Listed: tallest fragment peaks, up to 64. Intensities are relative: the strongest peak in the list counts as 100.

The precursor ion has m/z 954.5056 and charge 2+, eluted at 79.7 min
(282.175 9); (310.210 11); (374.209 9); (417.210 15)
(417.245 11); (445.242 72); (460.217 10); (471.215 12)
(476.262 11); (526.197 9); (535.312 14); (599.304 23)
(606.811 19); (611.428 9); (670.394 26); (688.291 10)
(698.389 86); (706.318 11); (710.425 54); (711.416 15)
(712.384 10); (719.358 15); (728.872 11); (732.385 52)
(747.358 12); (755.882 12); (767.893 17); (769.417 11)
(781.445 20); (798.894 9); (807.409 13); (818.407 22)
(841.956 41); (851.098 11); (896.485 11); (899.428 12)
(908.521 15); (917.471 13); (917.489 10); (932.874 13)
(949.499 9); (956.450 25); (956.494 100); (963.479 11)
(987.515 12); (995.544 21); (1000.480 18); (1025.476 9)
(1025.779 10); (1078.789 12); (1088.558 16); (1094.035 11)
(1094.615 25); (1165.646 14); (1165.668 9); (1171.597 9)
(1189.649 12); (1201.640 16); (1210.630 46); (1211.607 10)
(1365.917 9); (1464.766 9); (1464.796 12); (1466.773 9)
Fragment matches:
476.26  y4
719.36  y6 +QD
1000.48  y9 +PSP
1210.63  y11 +PL
732.39  y14(2+) +PGV
767.89  y15(2+) +A
374.21  b3 +YPL
445.24  b4 +A
698.39  b7 +PGV
908.52  b9 +PL
1189.65  b12 +PSP
417.25  a4
670.39  a7
310.21  internal-VPL
Likeliest peptide: YPLAPGVPLPSPQDLMGR (prob. 0.90)
Mods: none
Formula: C87H138N22O24S
Monoisotopic mass: 1906.9975 Da
Mass error: -0.4 ppm
Explained intensity: 33%
Bonds covered: 6 of 17
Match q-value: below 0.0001
From protein: 1-phosphatidylinositol 4,5-bisphosphate phosphodiesterase beta-3 (PLCB3, Q01970)
Position in protein: 445-462
Organism: Homo sapiens
Precursor neutral mass: 1906.997 Da

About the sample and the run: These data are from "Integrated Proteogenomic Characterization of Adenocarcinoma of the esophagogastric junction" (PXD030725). Sample species: Homo sapiens. The proteins underwent trypsin digestion. Spectrometer: autoflex.